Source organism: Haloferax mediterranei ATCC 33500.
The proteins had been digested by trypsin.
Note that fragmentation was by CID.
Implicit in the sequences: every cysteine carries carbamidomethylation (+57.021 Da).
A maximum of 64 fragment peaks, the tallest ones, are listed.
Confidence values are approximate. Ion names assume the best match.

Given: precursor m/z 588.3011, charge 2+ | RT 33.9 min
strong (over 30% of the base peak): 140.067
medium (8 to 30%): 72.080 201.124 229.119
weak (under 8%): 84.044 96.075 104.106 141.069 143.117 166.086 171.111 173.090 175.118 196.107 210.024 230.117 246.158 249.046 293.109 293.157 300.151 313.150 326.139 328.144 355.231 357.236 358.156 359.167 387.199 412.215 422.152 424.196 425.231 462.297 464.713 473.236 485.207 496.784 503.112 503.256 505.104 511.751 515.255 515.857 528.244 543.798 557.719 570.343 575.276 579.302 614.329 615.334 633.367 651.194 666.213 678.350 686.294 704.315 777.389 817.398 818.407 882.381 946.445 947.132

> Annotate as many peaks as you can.
72.080 -> immonium V; 84.044 -> immonium E-H2O; 143.117 -> a(2); 171.111 -> b(2); 175.118 -> y(1); 300.151 -> b(3); 387.199 -> y(3); 503.256 -> y(8) 2+; 515.255 -> y(4); 579.302 -> precursor-H2O 2+; 614.329 -> y(5); 777.389 -> y(6)

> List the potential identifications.
VAEVYVQPDR - 90%

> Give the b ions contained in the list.
b2 and b3.